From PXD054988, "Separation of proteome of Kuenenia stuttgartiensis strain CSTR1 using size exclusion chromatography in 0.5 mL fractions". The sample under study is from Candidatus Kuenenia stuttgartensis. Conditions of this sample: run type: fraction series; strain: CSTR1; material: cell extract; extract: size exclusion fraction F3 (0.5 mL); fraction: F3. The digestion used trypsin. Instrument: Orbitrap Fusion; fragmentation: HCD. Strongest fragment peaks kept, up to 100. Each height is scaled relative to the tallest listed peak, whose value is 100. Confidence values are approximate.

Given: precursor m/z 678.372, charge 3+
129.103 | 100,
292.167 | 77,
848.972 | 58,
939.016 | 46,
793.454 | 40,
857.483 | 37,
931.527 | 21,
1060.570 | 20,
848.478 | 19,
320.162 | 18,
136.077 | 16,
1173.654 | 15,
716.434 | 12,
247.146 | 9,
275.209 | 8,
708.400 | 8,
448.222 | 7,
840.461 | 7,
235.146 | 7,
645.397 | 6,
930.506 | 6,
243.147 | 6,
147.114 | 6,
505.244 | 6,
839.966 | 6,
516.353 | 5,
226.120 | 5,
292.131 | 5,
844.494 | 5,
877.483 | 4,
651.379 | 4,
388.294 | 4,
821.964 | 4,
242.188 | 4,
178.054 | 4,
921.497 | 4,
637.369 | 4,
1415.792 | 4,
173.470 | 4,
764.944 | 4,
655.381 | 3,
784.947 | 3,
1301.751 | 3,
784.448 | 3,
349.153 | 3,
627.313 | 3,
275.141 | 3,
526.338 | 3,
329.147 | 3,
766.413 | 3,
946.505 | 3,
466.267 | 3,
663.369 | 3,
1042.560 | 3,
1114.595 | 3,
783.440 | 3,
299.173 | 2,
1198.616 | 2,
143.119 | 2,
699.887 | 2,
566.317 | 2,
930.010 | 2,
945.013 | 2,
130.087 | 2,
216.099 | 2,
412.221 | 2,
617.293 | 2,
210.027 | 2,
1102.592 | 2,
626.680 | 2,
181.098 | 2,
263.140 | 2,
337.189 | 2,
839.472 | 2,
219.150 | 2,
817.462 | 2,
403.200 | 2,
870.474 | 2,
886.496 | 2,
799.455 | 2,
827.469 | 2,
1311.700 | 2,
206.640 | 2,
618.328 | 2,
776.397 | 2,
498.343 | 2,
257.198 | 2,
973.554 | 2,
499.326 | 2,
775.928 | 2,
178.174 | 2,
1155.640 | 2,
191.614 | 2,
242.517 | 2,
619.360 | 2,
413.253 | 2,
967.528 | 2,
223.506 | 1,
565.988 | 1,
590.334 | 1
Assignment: [+57.0215]-VYQGINKLESQAEQLKK (70%) or something else (30%)
Measured neutral mass: 2032.094 Da
Fragment annotation:
| m/z | ion |
|---|---|
| 147.11 | y1 +K |
| 275.21 | y2 +K |
| 388.29 | y3 +L |
| 516.35 | y4 +Q |
| 645.40 | y5 +E |
| 716.43 | y6 +A |
| 844.49 | y7 +Q |
| 931.53 | y8 +S |
| 466.27 | y8²⁺ |
| 1060.57 | y9 +E |
| 1173.65 | y10 +L |
| 1301.75 | y11 +K |
| 651.38 | y11²⁺ |
| 1415.79 | y12 +N |
| 708.40 | y12²⁺ |
| 764.94 | y13²⁺ +I |
| 793.45 | y14²⁺ +G |
| 857.48 | y15²⁺ +Q |
| 939.02 | y16²⁺ +Y |
| 320.16 | b2 +[+57.0215]-VY |
| 448.22 | b3 +Q |
| 505.24 | b4 +G |
| 618.33 | b5 +I |
| 973.55 | b8 +NKL |
| 1102.59 | b9 +E |
| 130.09 | y1-NH3 |
| 257.20 | y2-H2O |
| 498.34 | y4-H2O |
| 499.33 | y4-NH3 |
| 827.47 | y7-NH3 |
| 1042.56 | y9-H2O |
| 1155.64 | y10-H2O |
| 699.89 | y12-NH3²⁺ |
| 784.45 | y14-H2O²⁺ |
| 784.95 | y14-NH3²⁺ |
| 848.48 | y15-H2O²⁺ |
| 848.97 | y15-NH3²⁺ |
| 930.01 | y16-H2O²⁺ |
| 930.51 | y16-NH3²⁺ |
| 129.10 | a1 |
| 292.17 | a2 |
| 590.33 | a5 |
| 216.10 | internal-SQ |
| 242.19 | internal-KL |
| 243.15 | internal-NK |
| 292.13 | internal-YQ |
| 299.17 | internal-QGI |
| 329.15 | internal-QAE |
| 349.15 | internal-YQG |
| 413.25 | internal-GINK |
| 136.08 | Imm-Y |